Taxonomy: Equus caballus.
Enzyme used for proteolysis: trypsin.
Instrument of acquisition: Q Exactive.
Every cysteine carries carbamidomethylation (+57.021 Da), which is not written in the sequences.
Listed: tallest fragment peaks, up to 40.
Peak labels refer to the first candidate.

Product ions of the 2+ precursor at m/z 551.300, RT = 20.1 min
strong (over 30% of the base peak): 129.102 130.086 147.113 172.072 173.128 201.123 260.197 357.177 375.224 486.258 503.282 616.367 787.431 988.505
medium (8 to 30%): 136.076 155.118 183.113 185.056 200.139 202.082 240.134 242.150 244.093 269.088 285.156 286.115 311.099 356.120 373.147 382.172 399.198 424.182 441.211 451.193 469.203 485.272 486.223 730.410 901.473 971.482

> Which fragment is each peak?
y1 147.113, y2 260.197, y3 375.224, y4 503.282, y5 616.367, y6 730.410, y7 787.431, y8 901.473, y9 988.505, b2 201.123, y1-H2O 129.102, y1-NH3 130.086, y4-H2O 485.272, y4-NH3 486.258, y9-NH3 971.482, b2-H2O 183.113, b5-NH3 469.203, a2 173.128, int. NG 172.072, int. SN 202.082, int. IQ 242.150, int. QD 244.093, int. GNI 285.156, int. NGN 286.115, int. IQD 357.177, int. SNGN 373.147, int. NGNI 399.198

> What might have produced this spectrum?
1) ISNGNIQDLK, 0.99

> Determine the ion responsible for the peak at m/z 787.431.
That's y7 at m/z 787.431, in other words the last 7 residues (GNIQDLK), charge 1+.

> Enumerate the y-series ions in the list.
y1, y2, y3, y4, y5, y6, y7, y8 and y9.

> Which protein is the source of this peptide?
BPI fold containing family A member 2 (BPIFA2, F7DU87), residues 104 to 113; the same sequence is also encoded elsewhere (other genes: 1).